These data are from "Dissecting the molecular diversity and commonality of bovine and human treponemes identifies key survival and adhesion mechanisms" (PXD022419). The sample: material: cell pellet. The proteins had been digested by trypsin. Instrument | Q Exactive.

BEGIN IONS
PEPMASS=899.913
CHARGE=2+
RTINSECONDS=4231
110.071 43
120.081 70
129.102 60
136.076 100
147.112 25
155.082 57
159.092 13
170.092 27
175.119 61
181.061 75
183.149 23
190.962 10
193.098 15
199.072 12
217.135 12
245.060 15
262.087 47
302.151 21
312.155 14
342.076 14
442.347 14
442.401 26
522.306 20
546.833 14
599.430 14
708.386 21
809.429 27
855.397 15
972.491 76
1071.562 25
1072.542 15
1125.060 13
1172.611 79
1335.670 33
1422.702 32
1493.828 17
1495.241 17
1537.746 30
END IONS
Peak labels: 175.119 [y1] | 522.306 [y4] | 708.386 [y5] | 809.429 [y6] | 972.491 [y7] | 1071.562 [y8] | 1172.611 [y9] | 1335.670 [y10] | 1422.702 [y11] | 1537.746 [y12] | 262.087 [b2] | 245.060 [b2-NH3] | 120.081 [imm(F)] | 136.076 [imm(Y)] | 159.092 [imm(W)]
What it could be:
#1 NM(+15.99)DSYTVYTWSLFR	0.99
Calculated mass: 1797.8032 Da
Explained intensity: 54%
Order not shown by the fragments: N1-M2, S11-F13